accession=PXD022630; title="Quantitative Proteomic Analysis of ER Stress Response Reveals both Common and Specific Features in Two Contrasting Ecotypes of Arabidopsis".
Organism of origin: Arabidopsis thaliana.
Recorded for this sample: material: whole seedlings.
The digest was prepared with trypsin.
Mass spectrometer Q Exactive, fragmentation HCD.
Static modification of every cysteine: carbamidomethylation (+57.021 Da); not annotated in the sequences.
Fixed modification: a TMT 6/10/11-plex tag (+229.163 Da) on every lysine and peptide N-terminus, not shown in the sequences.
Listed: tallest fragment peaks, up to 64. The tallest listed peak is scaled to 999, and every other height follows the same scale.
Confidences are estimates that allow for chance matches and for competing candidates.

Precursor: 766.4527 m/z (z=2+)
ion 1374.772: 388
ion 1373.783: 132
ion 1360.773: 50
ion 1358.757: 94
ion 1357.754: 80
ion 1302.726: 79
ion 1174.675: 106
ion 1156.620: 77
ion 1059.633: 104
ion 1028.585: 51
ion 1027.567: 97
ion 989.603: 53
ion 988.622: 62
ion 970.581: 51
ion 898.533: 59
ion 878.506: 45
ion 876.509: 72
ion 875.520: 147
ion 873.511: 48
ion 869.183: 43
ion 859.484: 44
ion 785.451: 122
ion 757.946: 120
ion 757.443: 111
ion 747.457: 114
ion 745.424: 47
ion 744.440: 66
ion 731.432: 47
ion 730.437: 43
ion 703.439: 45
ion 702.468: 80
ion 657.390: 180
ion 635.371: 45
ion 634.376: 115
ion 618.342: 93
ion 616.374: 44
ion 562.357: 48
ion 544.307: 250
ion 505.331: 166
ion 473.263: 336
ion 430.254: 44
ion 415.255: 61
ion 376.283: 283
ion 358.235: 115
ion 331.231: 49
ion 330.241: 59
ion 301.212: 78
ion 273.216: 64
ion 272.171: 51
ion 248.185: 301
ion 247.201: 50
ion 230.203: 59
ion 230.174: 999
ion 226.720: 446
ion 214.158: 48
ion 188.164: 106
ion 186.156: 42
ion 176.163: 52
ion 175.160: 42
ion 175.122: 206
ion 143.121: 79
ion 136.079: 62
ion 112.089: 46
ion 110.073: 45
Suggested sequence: QN(deam)AIQLEEK
Probability: 99%
Molecular formula: C61[13C]8H116N14[15N]2O22
Precursor mass error: +16.3 ppm
Cleavages seen: 8 of 8
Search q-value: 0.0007
Measured neutral mass: 1530.891 Da
Residues whose order the peaks leave open: none
Assignments: 230.174 = cleaved tag, 330.241 = a1, 358.235 = b1, 376.283 = y1, 473.263 = b2, 505.331 = y2, 544.307 = b3, 616.374 = y3-H2O, 634.376 = y3, 635.371 = y3 isotope, 657.390 = b4, 730.437 = y4-NH3, 747.457 = y4, 757.443 = precursor-H2O++, 757.946 = precursor-NH3++, 785.451 = b5, 875.520 = y5, 876.509 = y5 isotope, 898.533 = b6, 970.581 = y6-H2O, 988.622 = y6, 1027.567 = b7, 1028.585 = b7 isotope, 1059.633 = y7, 1156.620 = b8, 1174.675 = y8